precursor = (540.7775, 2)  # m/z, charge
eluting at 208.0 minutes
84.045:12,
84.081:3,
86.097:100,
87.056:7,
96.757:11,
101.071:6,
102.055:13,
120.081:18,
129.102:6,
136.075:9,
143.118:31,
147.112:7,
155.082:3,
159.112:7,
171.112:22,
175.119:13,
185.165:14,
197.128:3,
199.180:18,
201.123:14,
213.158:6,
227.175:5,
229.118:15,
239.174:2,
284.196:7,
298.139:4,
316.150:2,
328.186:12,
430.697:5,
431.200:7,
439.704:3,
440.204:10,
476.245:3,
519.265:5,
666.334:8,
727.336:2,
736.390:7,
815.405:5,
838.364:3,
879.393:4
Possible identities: {"LDSVFGTWR": "very strong, 99%"}
Molecular formula: C50H73N13O14 | Error: +0.4 ppm | Observed mass: 1079.540 Da | Order not fixed by the main ion series: L1-D2, G6-W8
Explained peaks:
86.097 immonium L/I
120.081 immonium F
229.118 b2
201.123 a2
175.119 y1
666.334 y5
519.265 y4
298.139 b3-H2O
316.150 b3

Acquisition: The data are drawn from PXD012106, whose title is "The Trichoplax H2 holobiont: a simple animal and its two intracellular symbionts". The sample was obtained from Trichoplax sp. H2. The sample: material: whole animals. Protease for the digest: trypsin. Data were collected with HCD fragmentation on Q Exactive.